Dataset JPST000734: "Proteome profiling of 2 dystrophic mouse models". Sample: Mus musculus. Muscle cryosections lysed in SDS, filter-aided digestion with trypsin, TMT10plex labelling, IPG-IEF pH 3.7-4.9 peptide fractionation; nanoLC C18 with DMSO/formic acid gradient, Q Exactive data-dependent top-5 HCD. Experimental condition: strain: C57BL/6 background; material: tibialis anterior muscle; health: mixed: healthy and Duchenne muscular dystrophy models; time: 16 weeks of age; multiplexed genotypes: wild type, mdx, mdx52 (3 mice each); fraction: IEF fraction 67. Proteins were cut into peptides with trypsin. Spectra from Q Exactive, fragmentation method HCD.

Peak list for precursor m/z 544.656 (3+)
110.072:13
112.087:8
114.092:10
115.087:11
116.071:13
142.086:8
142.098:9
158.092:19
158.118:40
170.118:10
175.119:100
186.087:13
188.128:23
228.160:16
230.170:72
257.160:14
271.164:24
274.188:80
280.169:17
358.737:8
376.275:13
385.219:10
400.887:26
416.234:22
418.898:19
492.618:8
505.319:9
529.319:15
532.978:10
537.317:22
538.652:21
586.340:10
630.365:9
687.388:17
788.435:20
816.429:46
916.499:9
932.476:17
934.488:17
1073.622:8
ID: [TMT6plex]-K[TMT6plex]ELEDLRDR, probability 90%
Modifications: a TMT 6/10/11-plex tag on the N-terminus and a TMT 6/10/11-plex tag on K1; Elemental formula: C64[13C]8H124N18[15N]2O22; Protein match: Apolipoprotein A-IV (Apoa4, P06728); Location: 104-112
Annotation:
Imm-R-NH3 112.087
y1-NH3 158.092
y1 175.119
cleaved tag 230.170
y4-H2O++ 271.164
y4++ 280.169
b2++ 358.737
internal DLR 385.219
b5++ 537.317
prec-H2O+++ 538.652
b5 1073.622